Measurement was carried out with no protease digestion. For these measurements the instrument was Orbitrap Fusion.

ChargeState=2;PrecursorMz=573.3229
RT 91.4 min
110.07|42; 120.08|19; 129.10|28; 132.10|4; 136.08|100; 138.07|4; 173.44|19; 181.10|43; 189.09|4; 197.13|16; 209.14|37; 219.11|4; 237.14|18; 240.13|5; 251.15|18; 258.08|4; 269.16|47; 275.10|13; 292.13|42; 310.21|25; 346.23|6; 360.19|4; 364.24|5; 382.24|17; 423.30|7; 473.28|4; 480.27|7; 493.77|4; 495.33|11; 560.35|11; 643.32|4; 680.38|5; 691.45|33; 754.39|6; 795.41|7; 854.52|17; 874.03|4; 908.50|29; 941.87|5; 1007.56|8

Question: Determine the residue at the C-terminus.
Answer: Leucine or isoleucine, i.e. L/I.

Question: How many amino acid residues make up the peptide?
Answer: The peptide is 9 residues long.

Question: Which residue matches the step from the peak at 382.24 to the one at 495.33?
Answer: Delta = 113.09; match: leucine or isoleucine (L/I) (residue mass 113.08).

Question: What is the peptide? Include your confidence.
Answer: YQYPVIIHL
Confidence in the match: secure, 99%
Other possibilities: none found

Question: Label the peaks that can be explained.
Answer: {"132.10": "y_1", "269.16": "y_2", "382.24": "y_3", "495.33": "y_4", "691.45": "y_6", "346.23": "y_6 2+", "854.52": "y_7", "292.13": "b_2", "251.15": "y_2-H2O", "364.24": "y_3-H2O", "275.10": "b_2-NH3", "197.13": "int PV", "310.21": "int PVI", "360.19": "int YPV", "423.30": "int PVII", "473.28": "int YPVI", "560.35": "int PVIIH", "110.07": "immonium H", "136.08": "immonium Y"}